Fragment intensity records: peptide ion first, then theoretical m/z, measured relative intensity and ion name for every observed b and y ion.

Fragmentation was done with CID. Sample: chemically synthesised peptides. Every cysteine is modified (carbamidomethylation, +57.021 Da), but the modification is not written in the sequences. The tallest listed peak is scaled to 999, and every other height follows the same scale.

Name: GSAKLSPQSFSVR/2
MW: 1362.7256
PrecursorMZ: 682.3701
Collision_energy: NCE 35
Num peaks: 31
216.10 4 b3
272.66 1 b6²⁺
274.19 6 y2
321.18 1 b7²⁺
344.19 64 b4
361.22 35 y3
362.19 5 y6²⁺
385.21 1 b8²⁺
410.72 8 y7²⁺
454.24 5 y8²⁺
457.28 306 b5
508.29 40 y4
510.78 2 y9²⁺
544.31 247 b6
574.82 189 y10²⁺
595.31 51 b12²⁺
595.32 51 y5
610.34 101 y11²⁺
641.36 12 b7
653.86 22 y12²⁺
723.38 14 y6
769.42 20 b8
820.43 733 y7
856.45 10 b9
907.46 999 y8
1003.52 42 b10
1020.55 545 y9
1090.55 7 b11
1148.64 15 y10
1189.62 25 b12
1219.68 2 y11

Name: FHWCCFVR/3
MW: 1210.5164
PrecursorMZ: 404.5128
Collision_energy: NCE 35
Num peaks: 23
137.60 4 y2²⁺
143.07 1 b2²⁺
175.12 115 y1
211.13 61 y3²⁺
274.19 743 y2
285.13 156 b2
291.15 159 y4²⁺
316.13 182 b4²⁺
371.16 235 y5²⁺
396.14 334 b5²⁺
421.26 999 y3
464.20 221 y6²⁺
469.68 174 b6²⁺
471.21 89 b3
519.21 55 b7²⁺
532.73 41 y7²⁺
581.29 369 y4
631.24 138 b4
741.32 42 y5
791.28 84 b5
927.40 1 y6
938.34 16 b6
1037.41 1 b7

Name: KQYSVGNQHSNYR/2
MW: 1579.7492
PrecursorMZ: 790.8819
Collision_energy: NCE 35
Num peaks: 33
257.16 26 b2
332.18 10 b6²⁺
338.18 67 y2
389.20 2 b7²⁺
420.22 60 b3
452.23 95 y3
453.23 13 b8²⁺
459.71 4 y7²⁺
488.22 55 y8²⁺
507.26 51 b4
537.76 32 y9²⁺
539.26 337 y4
565.27 2 b10²⁺
581.27 55 y10²⁺
606.32 180 b5
662.81 170 y11²⁺
663.35 145 b6
676.32 359 y5
703.83 20 b12²⁺
726.83 345 y12²⁺
777.39 63 b7
804.37 155 y6
905.45 83 b8
918.42 186 y7
975.44 999 y8
1042.51 164 b9
1074.51 266 y9
1129.54 48 b10
1161.54 448 y10
1243.58 45 b11
1324.60 537 y11
1406.64 52 b12
1452.66 52 y12